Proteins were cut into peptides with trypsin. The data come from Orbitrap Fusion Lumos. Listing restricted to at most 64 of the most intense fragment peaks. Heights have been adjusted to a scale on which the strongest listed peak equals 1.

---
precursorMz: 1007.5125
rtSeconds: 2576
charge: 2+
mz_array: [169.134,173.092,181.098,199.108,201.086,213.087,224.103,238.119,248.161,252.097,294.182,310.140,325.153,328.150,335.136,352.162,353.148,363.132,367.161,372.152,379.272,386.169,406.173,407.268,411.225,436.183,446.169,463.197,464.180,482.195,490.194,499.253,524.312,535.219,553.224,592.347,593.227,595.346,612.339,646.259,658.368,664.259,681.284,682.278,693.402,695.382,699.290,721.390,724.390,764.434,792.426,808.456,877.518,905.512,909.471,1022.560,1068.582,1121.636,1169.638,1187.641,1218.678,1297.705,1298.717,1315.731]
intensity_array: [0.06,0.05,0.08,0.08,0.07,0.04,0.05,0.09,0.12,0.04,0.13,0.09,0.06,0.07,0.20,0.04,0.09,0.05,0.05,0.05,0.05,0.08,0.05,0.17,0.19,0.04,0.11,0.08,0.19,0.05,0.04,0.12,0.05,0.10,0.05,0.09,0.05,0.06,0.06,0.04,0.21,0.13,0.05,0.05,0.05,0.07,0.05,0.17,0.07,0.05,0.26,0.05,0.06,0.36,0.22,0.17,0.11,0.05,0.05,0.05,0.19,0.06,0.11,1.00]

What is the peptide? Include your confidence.
AENGPTEPPVIGQEAIYTK [high]

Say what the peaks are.
| m/z | ion |
|---|---|
| 173.092 | a2 |
| 181.098 | int. PT-H2O |
| 199.108 | int. PT |
| 201.086 | b2 |
| 248.161 | y2 |
| 294.182 | int. PPV |
| 310.140 | int. PTE-H2O |
| 328.150 | int. PTE |
| 372.152 | b4 |
| 386.169 | int. GQEA |
| 407.268 | int. PPVI |
| 411.225 | y3 |
| 524.312 | y4 |
| 553.224 | b6-NH3 |
| 592.347 | int. PPVIGQ |
| 595.346 | y5 |
| 658.368 | y12++ |
| 681.284 | b7-H2O |
| 682.278 | b7-NH3 |
| 699.290 | b7 |
| 724.390 | y6 |
| 909.471 | y8 |
| 1022.560 | y9 |
| 1121.636 | y10 |
| 1218.678 | y11 |
| 1297.705 | y12-H2O |
| 1298.717 | y12-NH3 |
| 1315.731 | y12 |